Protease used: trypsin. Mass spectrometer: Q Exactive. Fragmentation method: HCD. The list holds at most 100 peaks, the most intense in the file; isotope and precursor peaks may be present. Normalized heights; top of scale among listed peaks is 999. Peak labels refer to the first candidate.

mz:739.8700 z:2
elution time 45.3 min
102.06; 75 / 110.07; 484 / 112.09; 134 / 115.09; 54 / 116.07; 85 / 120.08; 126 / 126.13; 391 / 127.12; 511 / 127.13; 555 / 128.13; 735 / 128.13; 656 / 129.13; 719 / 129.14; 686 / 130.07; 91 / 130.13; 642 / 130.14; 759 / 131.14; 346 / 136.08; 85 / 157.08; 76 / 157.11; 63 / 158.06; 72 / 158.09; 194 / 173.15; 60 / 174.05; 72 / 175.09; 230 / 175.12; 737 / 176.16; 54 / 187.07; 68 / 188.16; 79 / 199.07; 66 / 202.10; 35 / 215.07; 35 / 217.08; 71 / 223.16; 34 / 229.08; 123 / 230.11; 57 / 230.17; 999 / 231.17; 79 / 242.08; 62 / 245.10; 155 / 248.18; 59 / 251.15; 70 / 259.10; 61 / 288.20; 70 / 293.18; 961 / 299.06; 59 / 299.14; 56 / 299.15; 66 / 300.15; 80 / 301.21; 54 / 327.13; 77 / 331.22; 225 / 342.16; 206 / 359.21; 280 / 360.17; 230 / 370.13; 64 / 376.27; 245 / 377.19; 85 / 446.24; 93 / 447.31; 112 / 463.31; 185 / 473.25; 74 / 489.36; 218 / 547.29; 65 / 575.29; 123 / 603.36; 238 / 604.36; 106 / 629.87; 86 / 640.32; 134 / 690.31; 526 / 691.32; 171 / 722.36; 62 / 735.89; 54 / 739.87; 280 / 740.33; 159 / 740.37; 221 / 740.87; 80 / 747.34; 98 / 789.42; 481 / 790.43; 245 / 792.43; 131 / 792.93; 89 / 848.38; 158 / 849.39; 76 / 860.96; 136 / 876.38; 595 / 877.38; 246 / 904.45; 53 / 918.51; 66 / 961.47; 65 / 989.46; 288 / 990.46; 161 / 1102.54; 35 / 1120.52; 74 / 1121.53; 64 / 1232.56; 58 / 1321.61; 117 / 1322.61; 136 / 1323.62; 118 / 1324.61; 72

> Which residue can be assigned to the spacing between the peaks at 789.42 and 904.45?
The spacing comes out at 115.03. That corresponds to aspartate (D), residue mass 115.03.

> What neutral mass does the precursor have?
1477.725 Da, where the mass equals 2 times (m/z − 1.00728).

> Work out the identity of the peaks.
230.17 [intact tag], 130.14 [reporter], 175.12 [y1], 128.13 [reporter], 129.13 [reporter], 129.14 [reporter], 128.13 [reporter], 130.13 [reporter], 876.38 [b6], 127.13 [reporter], 690.31 [b4], 127.12 [reporter], 789.42 [y6], 126.13 [reporter], 131.14 [reporter], 989.46 [b7], 359.21 [b1], 739.87 [parent++], 877.38 [b6 isotope], 790.43 [y6 isotope], 603.36 [y4], 360.17 [y2-NH3], 331.22 [a1], 740.37 [parent++ isotope], 158.09 [y1-NH3], 691.32 [b4 isotope], 990.46 [b7 isotope], 848.38 [a6], 112.09 [imm. R-NH3], 575.29 [b3], 747.34 [b5], 446.24 [b2], 377.19 [y2], 300.15 [int(GEL)], 740.87 [parent++ 2nd isotope], 231.17 [intact tag isotope], 849.39 [a6 isotope], 102.06 [imm. E], 473.25 [y3-NH3], 1120.52 [y9], 961.47 [a7], 547.29 [a3], 1121.53 [y9 isotope], 157.11 [y1-H2O], 904.45 [y7], 1102.54 [b8]

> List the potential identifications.
1. (+229.16)-ESEDGELLW(+15.99)R (confidence 90%)

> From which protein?
Regulator of microtubule dynamics protein 1 (Rmdn1, Q9DCV4), residues 106 to 115.

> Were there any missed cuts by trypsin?
The peptide contains none.

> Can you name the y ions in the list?
y1, y2, y4, y6, y7 and y9.